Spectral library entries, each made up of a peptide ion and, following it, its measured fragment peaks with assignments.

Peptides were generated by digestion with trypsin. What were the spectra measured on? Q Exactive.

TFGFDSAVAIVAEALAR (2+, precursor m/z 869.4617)
133.0860/0.072 139.8009/0.057 171.1126/0.052 [internal AV] 175.1191/0.077 [y1] 185.1291/0.080 [internal AI] 201.1233/0.076 211.1443/0.076 214.1894/1.000 221.1287/0.253 [a2] 249.1238/0.062 [b2]
288.1186/0.081 300.9380/0.054 302.7651/0.104 302.7836/0.086 306.1449/0.106 [b3] 494.9439/0.060 630.3594/0.060 [y6] 729.4234/0.089 [y7] 842.5079/0.087 [y8] 913.5458/0.315 [y9]
1012.6169/0.087 [y10] 1083.6537/0.112 [y11] 1170.6902/0.074 [y12] 1285.7141/0.342 [y13]
P(correct): 0.99